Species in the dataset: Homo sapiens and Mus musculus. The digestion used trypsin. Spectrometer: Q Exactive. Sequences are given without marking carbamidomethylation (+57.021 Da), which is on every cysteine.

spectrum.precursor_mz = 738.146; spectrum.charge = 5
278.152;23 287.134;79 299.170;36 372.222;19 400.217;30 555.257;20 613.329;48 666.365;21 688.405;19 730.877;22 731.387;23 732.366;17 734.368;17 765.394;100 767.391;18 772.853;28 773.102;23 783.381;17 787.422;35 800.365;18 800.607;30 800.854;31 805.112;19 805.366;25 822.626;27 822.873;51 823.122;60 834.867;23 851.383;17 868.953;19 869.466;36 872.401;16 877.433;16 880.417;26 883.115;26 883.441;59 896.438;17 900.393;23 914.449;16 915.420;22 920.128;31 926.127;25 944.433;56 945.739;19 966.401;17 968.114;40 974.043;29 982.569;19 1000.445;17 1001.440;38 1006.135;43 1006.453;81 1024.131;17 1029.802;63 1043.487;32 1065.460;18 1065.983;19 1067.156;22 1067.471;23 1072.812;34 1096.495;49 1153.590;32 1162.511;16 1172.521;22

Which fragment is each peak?
y2 at 278.152; y4 at 555.257; y6 at 765.394; y7 at 880.417; y8 at 1043.487; y9 at 1172.521; y14++ at 834.867; y15++ at 900.393; y17++ at 1001.440; y18++ at 1065.460; y22+++ at 872.401; y23+++ at 915.420; y24+++ at 944.433; y25+++ at 968.114; y26+++ at 1006.135; y27+++ at 1029.802; y28+++ at 1072.812; y29+++ at 1096.495; b3 at 287.134; b4 at 400.217; a4 at 372.222; int. ANL at 299.170

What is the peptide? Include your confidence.
TANLAEANASEEDKIKAMMSQSGHEYDPINYMK
Posterior probability: 90%
Also possible: n/a

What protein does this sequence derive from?
E3 ubiquitin-protein ligase RBBP6 (RBBP6, Q7Z6E9, Homo sapiens), residues 117 to 149 (not unique: other genes encoding it, 1).

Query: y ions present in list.
y2, y4, y6, y7, y8, y9, y14, y15, y17, y18, y22, y23, y24, y25, y26, y27, y28 and y29.